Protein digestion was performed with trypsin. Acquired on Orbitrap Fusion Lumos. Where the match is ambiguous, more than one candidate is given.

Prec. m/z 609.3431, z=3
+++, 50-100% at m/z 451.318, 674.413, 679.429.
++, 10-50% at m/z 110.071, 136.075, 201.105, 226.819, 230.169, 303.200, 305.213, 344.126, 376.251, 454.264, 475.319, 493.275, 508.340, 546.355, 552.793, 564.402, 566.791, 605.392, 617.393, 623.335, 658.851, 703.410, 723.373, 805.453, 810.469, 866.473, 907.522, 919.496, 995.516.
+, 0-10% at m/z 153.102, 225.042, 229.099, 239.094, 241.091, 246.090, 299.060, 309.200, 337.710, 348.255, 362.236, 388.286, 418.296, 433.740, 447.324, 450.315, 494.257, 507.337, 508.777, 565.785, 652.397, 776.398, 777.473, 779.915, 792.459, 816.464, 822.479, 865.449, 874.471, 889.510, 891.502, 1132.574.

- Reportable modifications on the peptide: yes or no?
  Yes, as follows: a TMTpro tag on the N-terminus and a TMTpro tag on K12.

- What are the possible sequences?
  [TMTpro]-AVAAGMNPMDLK[TMTpro] (confidence 99%)

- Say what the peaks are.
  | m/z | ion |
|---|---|
| 451.318 | y_1 |
| 564.402 | y_2 |
| 679.429 | y_3 |
| 810.469 | y_4 |
| 907.522 | y_5 |
| 454.264 | y_5^2 |
| 376.251 | b_1 |
| 475.319 | b_2 |
| 546.355 | b_3 |
| 617.393 | b_4 |
| 674.413 | b_5 |
| 805.453 | b_6 |
| 919.496 | b_7 |
| 792.459 | y_4-H2O |
| 889.510 | y_5-H2O |
| 348.255 | a_1 |
| 447.324 | a_2 |
| 891.502 | a_7 |
| 201.105 | internal-PM-CO |
| 229.099 | internal-PM |
| 246.090 | internal-MN |
| 344.126 | internal-PMD |
| 305.213 | whole tag |
Probably mixed in: [TMTpro]-GMPLYEHIAELNGTPGK[TMTpro] [z=4] - b_2 493.275, y_2 508.340, y_3 605.392, b_4 703.410, b_5 866.473, b_6 995.516, b_7 1132.574